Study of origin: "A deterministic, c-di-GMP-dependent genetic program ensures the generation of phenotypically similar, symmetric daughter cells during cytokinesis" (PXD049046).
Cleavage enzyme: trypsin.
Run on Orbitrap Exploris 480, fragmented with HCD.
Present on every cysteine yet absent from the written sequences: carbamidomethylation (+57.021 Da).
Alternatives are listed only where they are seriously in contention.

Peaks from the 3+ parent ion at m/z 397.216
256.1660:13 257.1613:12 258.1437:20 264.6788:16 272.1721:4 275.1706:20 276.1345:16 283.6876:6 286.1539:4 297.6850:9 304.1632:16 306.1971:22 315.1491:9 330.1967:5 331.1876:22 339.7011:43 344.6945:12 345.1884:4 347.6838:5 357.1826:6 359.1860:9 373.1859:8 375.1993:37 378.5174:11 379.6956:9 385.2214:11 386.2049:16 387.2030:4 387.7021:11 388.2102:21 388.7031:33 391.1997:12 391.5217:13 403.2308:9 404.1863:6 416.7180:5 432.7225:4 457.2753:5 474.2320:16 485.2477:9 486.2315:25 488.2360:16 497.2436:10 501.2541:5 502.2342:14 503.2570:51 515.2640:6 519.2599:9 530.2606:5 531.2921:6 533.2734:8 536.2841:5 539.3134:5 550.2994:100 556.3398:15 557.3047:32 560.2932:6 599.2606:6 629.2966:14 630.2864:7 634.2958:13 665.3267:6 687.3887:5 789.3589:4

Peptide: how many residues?
The peptide is 10 residues long.

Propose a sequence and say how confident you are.
1) KKAEVMQAER (0.99)

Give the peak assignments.
ion	m/z
y(4)	503.26
y(3)	375.20
y(4)-17	486.23
y(2)	304.16
b(5)	556.34
y(5)	634.30
y(4)-18	485.25
y(3)-18	357.18
b(6)	687.39
b(4)	457.28
b(5)-17	539.31
y(2)-18	286.15

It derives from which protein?
DNA polymerase III subunit alpha (BHS09_29210, A0AAE6G492), residues 718 to 727; number of other genes with the same peptide: 1.

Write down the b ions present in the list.
b4, b5 and b6.

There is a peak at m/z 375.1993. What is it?
The peak at m/z 375.1993 is the ion y(3), which here means the last 3 residues (AER), charge 1+.

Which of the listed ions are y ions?
y2, y3, y4 and y5.